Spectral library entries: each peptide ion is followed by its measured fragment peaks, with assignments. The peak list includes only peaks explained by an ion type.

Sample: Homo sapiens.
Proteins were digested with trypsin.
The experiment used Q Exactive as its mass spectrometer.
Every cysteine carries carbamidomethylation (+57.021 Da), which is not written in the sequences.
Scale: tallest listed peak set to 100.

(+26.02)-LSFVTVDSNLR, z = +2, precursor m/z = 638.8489
112.112	14	a1
120.081	18	Imm-F
158.093	2	y1-NH3
173.128	4	VT-CO internal
175.119	16	y1
199.144	54	a2
201.124	5	VT internal
202.083	2	SN internal
209.129	81	b2-H2O
219.149	9	FV-CO internal
227.139	51	b2
247.145	3	FV internal
271.176	2	y2-NH3
288.203	3	y2
315.166	1	SNL internal
317.110	3	DSN internal
330.182	3	FVT-H2O internal
346.213	2	a3
348.192	2	FVT internal
356.197	42	b3-H2O
374.207	22	b3
385.220	2	y3-NH3
402.246	2	y3
445.281	4	a4
471.268	2	y4-H2O
472.253	2	y4-NH3
473.278	3	b4
489.278	49	y4
556.316	4	b5-H2O
604.305	24	y5
703.374	31	y6
786.413	4	y7-H2O
787.399	2	y7-NH3
804.421	100	y7
885.479	3	y8-H2O
903.490	57	y8
1050.558	42	y9
1137.594	5	y10
How sure: 90%